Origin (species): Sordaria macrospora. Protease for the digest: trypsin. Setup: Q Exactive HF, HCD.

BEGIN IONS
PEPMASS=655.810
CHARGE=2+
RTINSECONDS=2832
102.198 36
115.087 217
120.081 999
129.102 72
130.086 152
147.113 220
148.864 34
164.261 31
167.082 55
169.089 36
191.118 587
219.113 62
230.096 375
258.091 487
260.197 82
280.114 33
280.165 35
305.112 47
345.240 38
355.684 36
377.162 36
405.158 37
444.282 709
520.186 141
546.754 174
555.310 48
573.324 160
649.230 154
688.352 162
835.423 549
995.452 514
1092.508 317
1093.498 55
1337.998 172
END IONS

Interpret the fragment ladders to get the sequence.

The precursor at m/z 655.810, charge 2+, has a neutral mass of 1309.605 Da.

Reading from the C-terminal end, the y series starts at water plus a proton (19.018):
y1 147.113: +128.095 = K
y2 260.197: +113.084 = L/I
y4 444.282: +184.085 = a gap, perhaps P + S
y5 573.324: +129.042 = E
y6 688.352: +115.028 = D
y7 835.423: +147.071 = F
y8 995.452: +160.029 = C(+57.02)
y9 1092.508: +97.056 = P
Delta mass, final y ion to intact peptide (MH+): 218.10 = a gap, perhaps A + F

Partial sequence: [gap 218.10]PC(+57.02)FDE[gap 184.085]LK. L stands for leucine or isoleucine, which have the same mass.

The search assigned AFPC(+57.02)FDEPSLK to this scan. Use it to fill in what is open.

Gap 218.10 -> AF (218.106)
Gap 184.085 -> PS (184.085)
Calculated mass 1309.601 Da; observed 1309.605 Da.

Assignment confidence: high, 99%
Peaks accounted for:
- imm. F, 120.08
- y1-H2O, 129.10
- y1-NH3, 130.09
- y1, 147.11
- a2, 191.12
- b2, 219.11
- PC(+57.02)-CO internal, 230.10
- PC(+57.02) internal, 258.09
- y2, 260.20
- FPC(+57.02) internal, 405.16
- y4, 444.28
- PC(+57.02)FD internal, 520.19
- y9++, 546.75
- y5-H2O, 555.31
- y5, 573.32
- PC(+57.02)FDE internal, 649.23
- y6, 688.35
- y7, 835.42
- y8, 995.45
- y9, 1092.51